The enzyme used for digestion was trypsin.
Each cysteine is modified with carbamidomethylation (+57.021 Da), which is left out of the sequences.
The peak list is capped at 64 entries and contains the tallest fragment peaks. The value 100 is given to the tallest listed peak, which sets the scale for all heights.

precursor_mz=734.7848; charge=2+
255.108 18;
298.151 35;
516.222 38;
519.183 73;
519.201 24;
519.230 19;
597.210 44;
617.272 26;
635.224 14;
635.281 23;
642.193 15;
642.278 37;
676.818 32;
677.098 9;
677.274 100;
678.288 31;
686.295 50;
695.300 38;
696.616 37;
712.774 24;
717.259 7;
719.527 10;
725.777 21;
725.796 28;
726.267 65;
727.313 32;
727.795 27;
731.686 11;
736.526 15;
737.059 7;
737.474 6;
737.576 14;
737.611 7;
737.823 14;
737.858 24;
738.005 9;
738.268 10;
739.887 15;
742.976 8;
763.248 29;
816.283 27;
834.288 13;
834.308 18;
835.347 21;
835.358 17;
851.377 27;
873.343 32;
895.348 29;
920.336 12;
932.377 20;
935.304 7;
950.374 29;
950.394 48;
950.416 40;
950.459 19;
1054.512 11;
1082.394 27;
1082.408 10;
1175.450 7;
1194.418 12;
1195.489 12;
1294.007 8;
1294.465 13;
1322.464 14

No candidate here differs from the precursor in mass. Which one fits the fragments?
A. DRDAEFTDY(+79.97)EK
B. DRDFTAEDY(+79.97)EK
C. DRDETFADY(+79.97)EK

Which one? B, DRDFTAEDY(+79.97)EK. Series b and y, matched ions: 7 for A, 10 for B and 7 for C.

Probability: 0.99
Assigned peaks:
255.108 b2-NH3
516.222 b4-H2O
519.183 y3
597.210 b9^2+
617.272 b5-H2O
635.281 b5
677.274 y10^2+
725.777 precursor-H2O^2+
726.267 precursor-NH3^2+
763.248 y5
816.283 y6-H2O
834.288 y6
835.358 b7
932.377 b8-H2O
950.394 b8
1082.408 y8
1294.465 a10
1322.464 b10